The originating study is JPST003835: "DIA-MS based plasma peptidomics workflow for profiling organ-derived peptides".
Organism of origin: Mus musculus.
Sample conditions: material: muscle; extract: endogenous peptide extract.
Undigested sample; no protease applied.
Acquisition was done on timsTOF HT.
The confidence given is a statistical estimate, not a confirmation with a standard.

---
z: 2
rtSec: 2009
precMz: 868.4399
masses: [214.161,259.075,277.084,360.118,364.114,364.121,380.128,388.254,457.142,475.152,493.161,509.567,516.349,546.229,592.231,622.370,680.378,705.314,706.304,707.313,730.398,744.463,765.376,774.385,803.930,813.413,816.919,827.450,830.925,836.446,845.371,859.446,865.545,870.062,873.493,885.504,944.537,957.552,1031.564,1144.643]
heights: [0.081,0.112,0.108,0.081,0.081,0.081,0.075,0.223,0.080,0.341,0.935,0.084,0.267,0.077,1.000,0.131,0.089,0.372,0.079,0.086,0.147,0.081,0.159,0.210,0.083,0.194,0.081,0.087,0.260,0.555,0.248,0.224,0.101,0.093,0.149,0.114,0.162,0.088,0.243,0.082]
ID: [Acetyl]-SM[Oxidation]TDVLSAEDIKKAIG
Confidence: 99%
Alternatives: none
Formula: C73H126N18O28S | Theoretical neutral mass: 1734.8710 Da | Precursor mass error: -3.3 ppm | Bond coverage: 12 of 15 | Source protein: Parvalbumin alpha (Pvalb, P32848) | Location: 2-17 | Measured neutral mass: 1734.865 Da | Residues whose order the peaks leave open: T3-D4, D10-I11, K13-A14
Fragment annotation: 259.075 is b2-H2O+; 277.084 is b2+; 360.118 is b3-H2O+; 364.114 is M[Oxidation]TD internal; 388.254 is y4+; 475.152 is b4-H2O+; 493.161 is b4+; 516.349 is y5+; 592.231 is b5+; 622.370 is y12++; 705.314 is b6+; 730.398 is y14++; 744.463 is y7+; 765.376 is b14-H2O++; 774.385 is b14++; 803.930 is y15++; 830.925 is b15++; 836.446 is parent-CH4SO++; 845.371 is b8-H2O+; 859.446 is parent-H2O++; 873.493 is y8+; 944.537 is y9+; 1031.564 is y10+; 1144.643 is y11+